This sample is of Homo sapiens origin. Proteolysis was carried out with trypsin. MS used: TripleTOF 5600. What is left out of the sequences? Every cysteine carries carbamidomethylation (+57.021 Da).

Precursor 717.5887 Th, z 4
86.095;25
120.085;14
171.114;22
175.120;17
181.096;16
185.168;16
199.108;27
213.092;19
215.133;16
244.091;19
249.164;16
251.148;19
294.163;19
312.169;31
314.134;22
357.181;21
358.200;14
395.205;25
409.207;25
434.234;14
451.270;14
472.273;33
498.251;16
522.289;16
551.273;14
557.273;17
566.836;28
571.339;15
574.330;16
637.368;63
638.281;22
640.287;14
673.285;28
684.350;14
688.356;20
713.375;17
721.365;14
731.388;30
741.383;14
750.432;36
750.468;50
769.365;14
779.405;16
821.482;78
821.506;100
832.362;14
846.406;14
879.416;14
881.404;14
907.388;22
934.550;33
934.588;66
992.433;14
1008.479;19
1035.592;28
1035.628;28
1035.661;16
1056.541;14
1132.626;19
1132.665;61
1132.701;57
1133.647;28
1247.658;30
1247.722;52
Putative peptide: ENIVSEQAHILVDCGEDNLCVPDLK (0.90)
PTMs: only the fixed ones
Elemental formula: C120H195N33O44S2
Precursor error: -7.7 ppm
Share of listed intensity explained: 12%
Bond coverage: 6 of 24
From protein: Integrin alpha-8 (ITGA8, P53708)
Residues: 628-652
Species: Homo sapiens
Residues the ladder does not order: E1-N2, V4-H9, I10-L19, P22-K25
Fragment assignments: 472.27 y(4), 571.34 y(5), 731.39 y(6), 244.09 b(2), 357.18 b(3), 1008.48 b(9), 358.20 y(3)-NH3, 713.38 y(6)-H2O, 86.10 Imm-L/I